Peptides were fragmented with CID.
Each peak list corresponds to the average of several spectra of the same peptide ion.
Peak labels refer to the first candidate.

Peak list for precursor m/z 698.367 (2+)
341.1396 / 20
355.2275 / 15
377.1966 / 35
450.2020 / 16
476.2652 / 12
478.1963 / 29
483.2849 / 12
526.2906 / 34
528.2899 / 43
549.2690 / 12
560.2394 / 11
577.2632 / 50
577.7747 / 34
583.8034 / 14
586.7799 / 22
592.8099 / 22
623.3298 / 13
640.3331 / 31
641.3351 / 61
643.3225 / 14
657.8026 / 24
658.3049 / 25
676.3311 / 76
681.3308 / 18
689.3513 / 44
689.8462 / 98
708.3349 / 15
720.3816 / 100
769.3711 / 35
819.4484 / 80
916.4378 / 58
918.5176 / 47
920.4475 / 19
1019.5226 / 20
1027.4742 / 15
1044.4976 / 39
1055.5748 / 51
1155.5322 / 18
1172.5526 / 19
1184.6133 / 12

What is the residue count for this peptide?
12 residues long.

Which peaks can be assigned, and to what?
y3 377.1966
y4 476.2652
y5 623.3298
y6 720.3816
y7 819.4484
y8 918.5176
y9 1055.5748
y9(2+) 528.2899
y10 1184.6133
y10(2+) 592.8099
y11(2+) 641.3351
b3 341.1396
b4 478.1963
b5 577.2632
b6 676.3311
b8 920.4475
b9 1019.5226
y10-H2O(2+) 583.8034
b5-NH3 560.2394
a4 450.2020
a5 549.2690
parent-H2O(2+) 689.3513
parent-NH3(2+) 689.8462

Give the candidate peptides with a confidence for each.
1. NPEHVVPFVTEK | secure, 99%

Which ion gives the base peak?
The ion observed at m/z 720.3816 is y6. It represents the last 6 residues (PFVTEK), charge 1+.

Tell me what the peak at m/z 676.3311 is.
What appears at m/z 676.3311 is b6, namely the first 6 residues (NPEHVV), charge 1+.